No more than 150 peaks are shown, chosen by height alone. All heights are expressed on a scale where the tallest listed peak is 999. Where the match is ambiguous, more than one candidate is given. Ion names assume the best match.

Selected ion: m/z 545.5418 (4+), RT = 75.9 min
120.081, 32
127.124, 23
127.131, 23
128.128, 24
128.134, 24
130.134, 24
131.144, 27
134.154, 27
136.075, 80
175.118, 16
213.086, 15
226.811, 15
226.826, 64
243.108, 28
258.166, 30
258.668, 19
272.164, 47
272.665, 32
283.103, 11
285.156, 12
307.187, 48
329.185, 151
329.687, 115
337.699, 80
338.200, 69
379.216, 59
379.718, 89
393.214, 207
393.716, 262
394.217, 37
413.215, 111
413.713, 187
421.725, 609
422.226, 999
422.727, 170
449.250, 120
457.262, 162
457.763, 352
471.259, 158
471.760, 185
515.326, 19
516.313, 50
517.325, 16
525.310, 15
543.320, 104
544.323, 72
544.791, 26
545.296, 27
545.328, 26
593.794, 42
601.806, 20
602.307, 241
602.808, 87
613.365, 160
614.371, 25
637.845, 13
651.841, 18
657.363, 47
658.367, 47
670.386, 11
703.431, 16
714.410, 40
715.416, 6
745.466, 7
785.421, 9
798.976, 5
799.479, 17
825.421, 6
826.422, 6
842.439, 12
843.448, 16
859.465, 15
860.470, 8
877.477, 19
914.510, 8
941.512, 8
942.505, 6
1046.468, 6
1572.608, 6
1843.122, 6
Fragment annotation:
175.118  y1
516.313  y4
613.365  y5
307.187  y5(2+)
714.410  y6
877.477  y7
543.320  b2
272.164  b2(2+)
657.363  b3
329.185  b3(2+)
785.421  b4
393.214  b4(2+)
842.439  b5
421.725  b5(2+)
941.512  b6
471.259  b6(2+)
602.307  b8(2+)
651.841  b9(2+)
859.465  y7-H2O
525.310  b2-H2O
825.421  b5-NH3
413.215  b5-NH3(2+)
593.794  b8-NH3(2+)
515.326  a2
213.086  internal PD
243.108  internal NQ
285.156  internal QGV
120.081  immonium F
136.075  immonium Y
127.124  tag reporter
127.131  tag reporter
128.128  tag reporter
128.134  tag reporter
130.134  tag reporter
131.144  tag reporter
134.154  tag reporter
272.665  b2(2+) M+1
329.687  b3(2+) M+1
471.760  b6(2+) M+1
544.323  b2 M+1
545.328  b2 M+2
602.808  b8(2+) M+1
614.371  y5 M+1
715.416  y6 M+1
826.422  b5-NH3 M+1
860.470  y7-H2O M+1
Leading candidate: (+304.21)-THNQGVFDVYTPDILR
Probability correct: 99%
Chemical formula: C92[13C]7H152N24[15N]2O29; Precursor error: -0.6 ppm; Share of listed intensity explained: 51%; Cleavages seen: 11 of 15; Observed mass: 2178.138 Da; Order not shown by the fragments: T1-H2, F7-D8, D13-L15

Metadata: Proteins were subjected to digestion with trypsin. Instrument | Orbitrap Fusion Lumos.